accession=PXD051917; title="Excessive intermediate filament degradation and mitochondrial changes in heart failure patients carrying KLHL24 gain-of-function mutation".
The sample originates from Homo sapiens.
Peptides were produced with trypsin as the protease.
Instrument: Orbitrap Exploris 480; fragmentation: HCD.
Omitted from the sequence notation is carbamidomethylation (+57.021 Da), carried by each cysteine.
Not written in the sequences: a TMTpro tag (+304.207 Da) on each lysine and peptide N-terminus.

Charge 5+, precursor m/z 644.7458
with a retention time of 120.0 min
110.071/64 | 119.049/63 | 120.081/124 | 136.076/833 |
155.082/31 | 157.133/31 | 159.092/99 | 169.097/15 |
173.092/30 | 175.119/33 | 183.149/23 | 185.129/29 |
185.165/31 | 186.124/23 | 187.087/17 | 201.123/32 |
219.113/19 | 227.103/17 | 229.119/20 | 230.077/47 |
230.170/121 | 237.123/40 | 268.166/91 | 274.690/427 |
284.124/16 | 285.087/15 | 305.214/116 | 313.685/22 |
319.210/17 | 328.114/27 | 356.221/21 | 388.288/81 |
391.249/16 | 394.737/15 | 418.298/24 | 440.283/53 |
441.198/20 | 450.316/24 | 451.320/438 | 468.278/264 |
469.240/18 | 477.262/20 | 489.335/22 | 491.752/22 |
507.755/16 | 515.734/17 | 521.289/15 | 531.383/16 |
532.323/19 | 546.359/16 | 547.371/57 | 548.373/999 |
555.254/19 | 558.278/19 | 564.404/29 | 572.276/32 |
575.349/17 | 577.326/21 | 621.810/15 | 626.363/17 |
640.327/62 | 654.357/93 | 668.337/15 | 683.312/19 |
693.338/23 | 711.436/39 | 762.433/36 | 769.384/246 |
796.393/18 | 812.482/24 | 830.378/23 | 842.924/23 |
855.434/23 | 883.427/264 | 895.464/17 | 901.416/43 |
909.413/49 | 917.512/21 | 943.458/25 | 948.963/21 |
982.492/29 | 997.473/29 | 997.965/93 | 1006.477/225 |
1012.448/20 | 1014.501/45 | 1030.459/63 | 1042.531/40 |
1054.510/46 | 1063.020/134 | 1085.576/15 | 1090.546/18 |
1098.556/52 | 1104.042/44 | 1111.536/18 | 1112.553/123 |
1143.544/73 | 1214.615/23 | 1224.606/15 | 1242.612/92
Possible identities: {"YWDNVEAFQARPDDLVIATYPK": 0.99}
PTMs: only the fixed ones
Elemental formula: C137[13C]14H225N31[15N]4O42
Monoisotopic mass: 3218.6897 Da
Cleavages seen: 15 of 21
Source protein: Sulfotransferase 1E1 (SULT1E1, P49888)
Species: Homo sapiens
Precursor neutral mass: 3218.693 Da
Interpreted peaks:
120.081 → imm. F
136.076 → imm. Y
155.082 → int(AT-18)
157.133 → int(IA-28)
159.092 → imm. W
173.092 → int(AT)
185.129 → int(IA)
201.123 → int(VE-28)
219.113 → int(AF)
229.119 → int(VE)
230.077 → int(DN)
274.690 → y(2)^2
305.214 → cleaved tag
328.114 → int(PDD)
356.221 → y(3)^2
440.283 → a(1)
441.198 → int(PDDL)
451.320 → y(1)
468.278 → b(1)
548.373 → y(2)
626.363 → a(2)
654.357 → b(2)
711.436 → y(3)
769.384 → b(3)
812.482 → y(4)
842.924 → b(11)^2
855.434 → a(4)
883.427 → b(4)
948.963 → b(13)^2
982.492 → b(5)
997.473 → b(14)-18^2
997.965 → b(14)-17^2
1006.477 → b(14)^2
1054.510 → b(15)-17^2
1063.020 → b(15)^2
1104.042 → b(16)-17^2
1111.536 → b(6)
1112.553 → b(16)^2